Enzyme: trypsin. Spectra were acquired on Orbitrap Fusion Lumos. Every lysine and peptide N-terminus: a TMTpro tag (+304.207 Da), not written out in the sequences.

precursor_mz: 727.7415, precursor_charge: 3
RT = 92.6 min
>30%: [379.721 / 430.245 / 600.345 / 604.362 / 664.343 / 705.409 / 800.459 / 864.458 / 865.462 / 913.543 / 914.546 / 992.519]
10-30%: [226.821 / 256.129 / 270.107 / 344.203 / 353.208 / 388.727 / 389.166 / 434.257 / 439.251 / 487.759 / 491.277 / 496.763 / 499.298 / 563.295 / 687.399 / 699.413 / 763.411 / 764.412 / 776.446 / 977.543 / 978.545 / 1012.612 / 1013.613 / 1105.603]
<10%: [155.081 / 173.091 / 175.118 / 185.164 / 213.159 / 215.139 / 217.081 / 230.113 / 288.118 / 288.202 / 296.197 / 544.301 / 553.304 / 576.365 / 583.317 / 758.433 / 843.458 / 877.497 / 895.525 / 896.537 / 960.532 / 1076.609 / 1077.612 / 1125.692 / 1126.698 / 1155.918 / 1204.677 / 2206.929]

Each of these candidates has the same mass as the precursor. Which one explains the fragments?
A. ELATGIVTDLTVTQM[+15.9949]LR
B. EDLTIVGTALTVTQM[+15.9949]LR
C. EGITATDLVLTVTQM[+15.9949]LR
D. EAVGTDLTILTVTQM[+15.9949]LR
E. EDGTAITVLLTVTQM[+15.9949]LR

Option C, EGITATDLVLTVTQM[+15.9949]LR.

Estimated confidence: almost certain
Assigned peaks: 992.519 b7, 604.362 b3, 800.459 y7-CH4SO, 705.409 b4, 913.543 y8-CH4SO, 600.345 y5-CH4SO, 865.462 y7 M+1, 664.343 y5, 864.458 y7, 978.545 y8 M+1, 977.543 y8, 1105.603 b8, 699.413 y6-CH4SO, 776.446 b5, 687.399 b4-H2O, 763.411 y6, 491.277 b2, 499.298 y4-CH4SO, 389.166 internal TATD, 563.295 y4, 270.107 internal ATD-H2O, 434.257 b1, 1012.612 y9-CH4SO, 576.365 a3, 173.091 internal TA, 288.118 internal ATD, 1077.612 a8, 175.118 y1, 217.081 internal TD, 758.433 b5-H2O, 155.081 internal TA-H2O, 877.497 b6, 1076.609 y9, 1204.677 b9, 185.164 internal LV-CO, 288.202 y2, 215.139 internal IT, 213.159 internal LV, 230.113 internal TQ, 1126.698 y10-CH4SO M+1, 1125.692 y10-CH4SO